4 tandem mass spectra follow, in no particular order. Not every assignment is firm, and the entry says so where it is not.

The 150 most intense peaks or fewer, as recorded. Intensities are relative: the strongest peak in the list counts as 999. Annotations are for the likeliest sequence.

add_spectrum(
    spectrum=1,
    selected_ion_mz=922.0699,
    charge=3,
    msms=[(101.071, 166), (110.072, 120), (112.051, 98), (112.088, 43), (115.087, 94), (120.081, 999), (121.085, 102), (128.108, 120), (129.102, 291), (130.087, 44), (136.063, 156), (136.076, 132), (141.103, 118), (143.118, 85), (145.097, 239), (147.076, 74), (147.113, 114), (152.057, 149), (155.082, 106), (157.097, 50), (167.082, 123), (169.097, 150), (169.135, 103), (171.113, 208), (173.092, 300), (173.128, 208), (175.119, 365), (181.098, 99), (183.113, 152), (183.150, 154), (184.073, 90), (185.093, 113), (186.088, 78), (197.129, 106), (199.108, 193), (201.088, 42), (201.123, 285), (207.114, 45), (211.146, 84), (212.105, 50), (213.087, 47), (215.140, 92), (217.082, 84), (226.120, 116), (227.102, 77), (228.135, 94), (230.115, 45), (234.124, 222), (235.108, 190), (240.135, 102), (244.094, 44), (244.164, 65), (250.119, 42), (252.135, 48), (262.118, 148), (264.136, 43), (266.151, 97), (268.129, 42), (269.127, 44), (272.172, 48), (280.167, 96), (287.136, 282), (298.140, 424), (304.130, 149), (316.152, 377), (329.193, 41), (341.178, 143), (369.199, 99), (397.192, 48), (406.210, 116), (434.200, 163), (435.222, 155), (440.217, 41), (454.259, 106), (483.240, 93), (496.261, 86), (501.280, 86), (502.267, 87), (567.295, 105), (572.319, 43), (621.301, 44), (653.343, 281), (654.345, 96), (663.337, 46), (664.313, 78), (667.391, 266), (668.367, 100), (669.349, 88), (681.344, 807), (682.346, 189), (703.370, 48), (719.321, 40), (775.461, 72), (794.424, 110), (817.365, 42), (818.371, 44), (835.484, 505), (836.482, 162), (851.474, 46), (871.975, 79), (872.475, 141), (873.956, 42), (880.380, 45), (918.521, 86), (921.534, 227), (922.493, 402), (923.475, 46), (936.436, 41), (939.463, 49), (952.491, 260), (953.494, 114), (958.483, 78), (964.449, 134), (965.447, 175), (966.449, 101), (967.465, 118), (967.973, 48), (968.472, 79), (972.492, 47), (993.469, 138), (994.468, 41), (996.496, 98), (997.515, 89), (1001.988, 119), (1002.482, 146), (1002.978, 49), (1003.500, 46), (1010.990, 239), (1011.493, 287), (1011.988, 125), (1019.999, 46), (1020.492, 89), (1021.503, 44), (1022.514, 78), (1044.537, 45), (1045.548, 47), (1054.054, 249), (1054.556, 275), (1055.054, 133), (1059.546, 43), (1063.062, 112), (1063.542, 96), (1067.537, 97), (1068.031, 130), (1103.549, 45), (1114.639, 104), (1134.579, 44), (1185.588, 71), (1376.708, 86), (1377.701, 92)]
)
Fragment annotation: imm F at 120.081; y(6) at 681.344; y(1) at 175.119; b(2) at 173.092; b(3) at 287.136; a(2) at 145.097; y(6) isotope at 682.346; imm Q at 101.071; b(4) at 434.200; int(GGF) at 262.118; y(6)^2+ at 341.178; imm H at 110.072; a(4) at 406.210; y(7) at 794.424; b(2)-H2O at 155.082; imm F isotope at 121.085; y(3) at 369.199; y(4) at 483.240; y(6)-NH3 at 664.313; b(10)-H3PO4 at 1003.500; y(6)-H2O at 663.337; b(3)-H2O at 269.127; imm R-NH3 at 112.088; y(14)^2+ at 719.321
Peptide matches:
1) TANFLS[+79.9663]GSSRPQS[+79.9663]SGGFGAIPTNHGR selected as M+1 [15%]
2) TANFLS[+79.9663]GSSRPQSS[+79.9663]GGFGAIPTNHGR selected as M+1 [10%]
3) TANFLSGSSRPQS[+79.9663]S[+79.9663]GGFGAIPTNHGR selected as M+1 [10%]
4) TANFLS[+79.9663]GSS[+79.9663]RPQSSGGFGAIPTNHGR selected as M+1 [10%]
The doubt is over which residue is modified.

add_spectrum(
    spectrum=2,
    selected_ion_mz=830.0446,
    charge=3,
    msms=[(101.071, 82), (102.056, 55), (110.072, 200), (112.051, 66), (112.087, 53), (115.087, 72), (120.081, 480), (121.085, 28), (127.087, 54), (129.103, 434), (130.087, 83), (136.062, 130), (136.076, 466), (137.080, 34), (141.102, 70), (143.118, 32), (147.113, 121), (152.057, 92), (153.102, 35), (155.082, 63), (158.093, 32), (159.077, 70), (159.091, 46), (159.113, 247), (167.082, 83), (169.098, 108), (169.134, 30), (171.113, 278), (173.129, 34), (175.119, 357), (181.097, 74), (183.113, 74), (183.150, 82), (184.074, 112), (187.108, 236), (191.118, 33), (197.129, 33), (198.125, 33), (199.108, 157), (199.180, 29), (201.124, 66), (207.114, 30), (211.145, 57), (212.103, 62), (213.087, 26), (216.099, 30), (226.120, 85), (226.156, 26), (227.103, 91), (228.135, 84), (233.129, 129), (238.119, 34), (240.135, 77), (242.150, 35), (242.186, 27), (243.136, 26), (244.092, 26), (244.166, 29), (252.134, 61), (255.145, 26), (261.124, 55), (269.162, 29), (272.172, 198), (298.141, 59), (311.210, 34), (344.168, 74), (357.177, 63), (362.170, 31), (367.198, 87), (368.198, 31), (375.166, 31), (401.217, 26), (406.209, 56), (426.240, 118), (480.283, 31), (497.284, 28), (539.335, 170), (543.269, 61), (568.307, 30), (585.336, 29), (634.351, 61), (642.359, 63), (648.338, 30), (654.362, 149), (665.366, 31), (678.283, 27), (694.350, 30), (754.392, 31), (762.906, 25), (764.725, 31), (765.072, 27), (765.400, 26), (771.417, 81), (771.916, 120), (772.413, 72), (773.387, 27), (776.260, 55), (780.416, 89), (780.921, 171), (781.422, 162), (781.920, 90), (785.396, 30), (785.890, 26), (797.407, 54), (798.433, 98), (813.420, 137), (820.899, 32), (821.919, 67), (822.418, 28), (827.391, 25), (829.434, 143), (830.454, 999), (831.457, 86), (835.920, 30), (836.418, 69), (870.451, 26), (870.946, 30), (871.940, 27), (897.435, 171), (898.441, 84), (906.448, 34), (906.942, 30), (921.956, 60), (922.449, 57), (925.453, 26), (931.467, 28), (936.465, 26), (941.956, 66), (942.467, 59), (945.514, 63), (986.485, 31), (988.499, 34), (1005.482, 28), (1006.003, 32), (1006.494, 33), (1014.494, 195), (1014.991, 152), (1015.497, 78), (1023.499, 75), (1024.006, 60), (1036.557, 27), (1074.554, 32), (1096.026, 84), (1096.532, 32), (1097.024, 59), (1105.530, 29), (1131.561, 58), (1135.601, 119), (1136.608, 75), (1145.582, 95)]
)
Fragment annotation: imm Y at 136.076; y(1) at 175.119; a(2) at 171.113; imm H at 110.072; y(21)-H3PO4^2+ at 1014.494; y(8) at 897.435; b(2) at 199.108; y(21)-H3PO4^2+ isotope at 1014.991; int(GGI) at 228.135; y(8) isotope at 898.441; y(22)-H3PO4^2+ at 1096.026; y(21)-H3PO4^2+ 2nd isotope at 1015.497; b(3)-H2O at 344.168; b(2)-H2O at 181.097; y(16)-H3PO4^2+ isotope at 836.418; y(5) at 543.269; y(18)-H3PO4^2+ at 921.956; y(22)-H3PO4^2+ 2nd isotope at 1097.024; y(4) at 406.209; imm R-NH3 at 112.087; imm W at 159.091; imm Y isotope at 137.080; y(1)-NH3 at 158.093; y(22)-H3PO4^2+ isotope at 1096.532; int(PYGG) at 375.166; y(15)-H3PO4^2+ at 754.392; b(3) at 362.170; y(16)-H3PO4^2+ at 835.920
Peptide matches:
1) TPYGGATAYGGIGSRT[+79.9663]PAWHSGSR selected as M+1 [55%]
2) TPYGGATAYGGIGS[+79.9663]RTPAWHSGSR selected as M+1 [10%]
The doubt is over which residue is modified.

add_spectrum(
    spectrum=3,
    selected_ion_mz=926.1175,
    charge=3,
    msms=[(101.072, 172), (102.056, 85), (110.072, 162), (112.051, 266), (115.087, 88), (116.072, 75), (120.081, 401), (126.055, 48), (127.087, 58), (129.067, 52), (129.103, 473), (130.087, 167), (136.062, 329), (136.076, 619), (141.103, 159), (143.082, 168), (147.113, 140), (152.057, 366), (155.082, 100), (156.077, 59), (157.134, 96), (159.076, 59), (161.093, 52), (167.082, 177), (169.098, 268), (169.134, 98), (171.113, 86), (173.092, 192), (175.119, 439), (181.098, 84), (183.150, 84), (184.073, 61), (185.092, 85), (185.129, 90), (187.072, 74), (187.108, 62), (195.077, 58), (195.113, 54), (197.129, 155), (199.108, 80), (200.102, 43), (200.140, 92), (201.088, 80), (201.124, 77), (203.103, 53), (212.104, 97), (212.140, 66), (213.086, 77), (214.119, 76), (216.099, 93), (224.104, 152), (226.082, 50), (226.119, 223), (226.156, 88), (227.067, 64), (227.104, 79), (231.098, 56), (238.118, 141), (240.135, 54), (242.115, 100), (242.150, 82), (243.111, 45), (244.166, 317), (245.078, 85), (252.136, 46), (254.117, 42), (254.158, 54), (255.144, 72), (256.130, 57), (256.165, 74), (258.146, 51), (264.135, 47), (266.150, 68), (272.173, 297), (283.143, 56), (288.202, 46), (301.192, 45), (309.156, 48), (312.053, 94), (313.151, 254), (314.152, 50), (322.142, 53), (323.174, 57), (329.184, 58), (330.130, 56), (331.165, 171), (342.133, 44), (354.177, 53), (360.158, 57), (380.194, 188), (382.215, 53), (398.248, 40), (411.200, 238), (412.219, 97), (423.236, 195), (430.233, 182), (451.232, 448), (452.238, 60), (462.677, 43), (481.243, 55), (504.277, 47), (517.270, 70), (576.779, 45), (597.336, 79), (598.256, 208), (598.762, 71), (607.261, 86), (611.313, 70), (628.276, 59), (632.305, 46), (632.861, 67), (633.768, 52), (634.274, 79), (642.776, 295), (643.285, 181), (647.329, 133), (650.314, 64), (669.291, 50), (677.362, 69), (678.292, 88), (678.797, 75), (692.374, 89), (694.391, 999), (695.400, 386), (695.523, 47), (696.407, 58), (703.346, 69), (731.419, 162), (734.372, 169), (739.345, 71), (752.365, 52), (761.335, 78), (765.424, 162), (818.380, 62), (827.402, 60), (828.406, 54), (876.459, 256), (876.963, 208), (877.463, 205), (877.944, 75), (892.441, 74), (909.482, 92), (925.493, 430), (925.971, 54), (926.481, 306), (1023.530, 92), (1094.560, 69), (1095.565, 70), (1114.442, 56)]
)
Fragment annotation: y(7) at 694.391; y(1)-H2O at 129.103; int(PPANA) at 451.232; y(7) isotope at 695.400; y(2) at 244.166; b(4)-H2O at 313.151; b(2) at 173.092; int(PPAN) at 380.194; b(5) at 430.233; b(4) at 331.165; y(1)-NH3 at 130.087; y(8) at 765.424; int(SAP-H2O) at 238.118; y(1) at 147.113; b(2)-H2O at 155.082; b(3)-H2O at 242.115; b(5)-H2O at 412.219; int(GSA) at 216.099; y(11) at 1023.530; y(10) at 909.482; y(2)-H2O at 226.156; int(VAA) at 242.150; y(6) at 597.336; int(AAA) at 214.119; int(AAI) at 256.165; y(10)-NH3 at 892.441; b(6) at 517.270; y(12) isotope at 1095.565; y(7)-NH3 at 677.362; y(12) at 1094.560; int(APP) at 266.150; int(PPANA) isotope at 452.238; y(7) 2nd isotope at 696.407; int(SAP) at 256.130; int(PAN) at 283.143; b(12) at 1114.442; int(SAV-H2O) at 240.135; int(PANA) at 354.177; int(SAV) at 258.146; b(4)-H2O isotope at 314.152; int(ANG) at 243.111
Peptide matches:
1) ATSAVSGTS[+79.9663]GNTVAAAIAAANGSAPPANAPK selected as M+1 [35%]
2) ATSAVSGT[+79.9663]SGNTVAAAIAAANGSAPPANAPK selected as M+1 [30%]
3) ATSAVSGTSGNT[+79.9663]VAAAIAAANGSAPPANAPK selected as M+1 [20%]
4) ATSAVS[+79.9663]GTSGNTVAAAIAAANGSAPPANAPK selected as M+1 [5%]
The doubt is over which residue is modified.
Protein's organism: Neurospora crassa

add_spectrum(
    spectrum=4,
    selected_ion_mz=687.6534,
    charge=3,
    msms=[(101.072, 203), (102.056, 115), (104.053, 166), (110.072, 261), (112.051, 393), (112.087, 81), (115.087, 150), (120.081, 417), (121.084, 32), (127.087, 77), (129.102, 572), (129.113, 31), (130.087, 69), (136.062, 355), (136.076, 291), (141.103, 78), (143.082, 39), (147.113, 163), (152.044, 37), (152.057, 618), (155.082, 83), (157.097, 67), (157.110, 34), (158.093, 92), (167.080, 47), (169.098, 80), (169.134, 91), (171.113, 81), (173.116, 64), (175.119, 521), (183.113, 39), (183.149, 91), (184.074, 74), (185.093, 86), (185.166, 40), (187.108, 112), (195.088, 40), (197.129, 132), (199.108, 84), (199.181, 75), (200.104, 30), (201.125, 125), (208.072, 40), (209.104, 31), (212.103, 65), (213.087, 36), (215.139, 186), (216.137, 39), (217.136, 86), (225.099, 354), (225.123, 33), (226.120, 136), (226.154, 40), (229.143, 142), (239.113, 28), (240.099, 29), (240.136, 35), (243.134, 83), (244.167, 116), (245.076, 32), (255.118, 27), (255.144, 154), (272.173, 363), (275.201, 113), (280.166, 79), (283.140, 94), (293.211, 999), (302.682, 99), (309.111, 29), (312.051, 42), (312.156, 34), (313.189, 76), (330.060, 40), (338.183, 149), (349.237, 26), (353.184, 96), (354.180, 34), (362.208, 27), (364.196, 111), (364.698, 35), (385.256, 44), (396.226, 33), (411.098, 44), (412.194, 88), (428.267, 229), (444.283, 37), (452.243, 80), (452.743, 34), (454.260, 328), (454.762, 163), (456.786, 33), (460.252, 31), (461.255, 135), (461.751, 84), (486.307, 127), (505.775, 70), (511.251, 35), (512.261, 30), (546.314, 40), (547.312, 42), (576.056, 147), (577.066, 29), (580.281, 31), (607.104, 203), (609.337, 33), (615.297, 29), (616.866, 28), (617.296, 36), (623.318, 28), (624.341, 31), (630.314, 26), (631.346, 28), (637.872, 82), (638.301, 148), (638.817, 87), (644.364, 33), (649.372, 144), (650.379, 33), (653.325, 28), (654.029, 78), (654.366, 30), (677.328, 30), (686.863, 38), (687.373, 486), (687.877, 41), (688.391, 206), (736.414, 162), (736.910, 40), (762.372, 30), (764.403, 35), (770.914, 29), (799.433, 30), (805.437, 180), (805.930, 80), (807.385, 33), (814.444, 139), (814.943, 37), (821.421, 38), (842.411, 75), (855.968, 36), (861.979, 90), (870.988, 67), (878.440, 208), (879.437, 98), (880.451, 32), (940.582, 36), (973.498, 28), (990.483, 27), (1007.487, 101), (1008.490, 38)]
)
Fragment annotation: y(1) at 175.119; y(2) at 272.173; imm Y at 136.076; y(8) at 878.440; imm Q at 101.072; imm M at 104.053; y(2)-NH3 at 255.144; y(5) at 649.372; y(4) at 486.307; imm E at 102.056; y(9) at 1007.487; y(8) isotope at 879.437; b(3)-H2O at 283.140; y(1)-NH3 at 158.093; imm R-NH3 at 112.087; b(8)-H3PO4 at 842.411; y(3) at 385.256; y(7) at 821.421; y(9) isotope at 1008.490; y(11)-H2O^2+ at 617.296; y(6) at 764.403; b(5)-H2O at 511.251; y(1)-H2O at 157.110; y(5) isotope at 650.379; b(4)-H2O at 396.226; b(6)-H2O at 624.341; imm R at 129.113; b(2) at 200.104
Peptide matches:
1) AQTLDLS[+79.9663]MLEGGDYTIPR selected as M+1 [65%]
2) AQT[+79.9663]LDLSMLEGGDYTIPR selected as M+1 [30%]
The doubt is over which residue is modified.
Protein's organism: Neurospora crassa

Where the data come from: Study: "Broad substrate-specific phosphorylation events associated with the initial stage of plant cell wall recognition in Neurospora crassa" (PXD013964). Material from Neurospora crassa was analysed. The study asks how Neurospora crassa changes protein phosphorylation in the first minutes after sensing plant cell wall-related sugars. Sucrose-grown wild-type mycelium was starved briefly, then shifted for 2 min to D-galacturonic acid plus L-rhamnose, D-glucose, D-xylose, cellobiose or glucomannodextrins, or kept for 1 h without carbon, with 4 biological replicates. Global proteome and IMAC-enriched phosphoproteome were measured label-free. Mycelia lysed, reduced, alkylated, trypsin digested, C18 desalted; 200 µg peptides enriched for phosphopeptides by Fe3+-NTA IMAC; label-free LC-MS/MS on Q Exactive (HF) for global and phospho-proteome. The protease used was trypsin.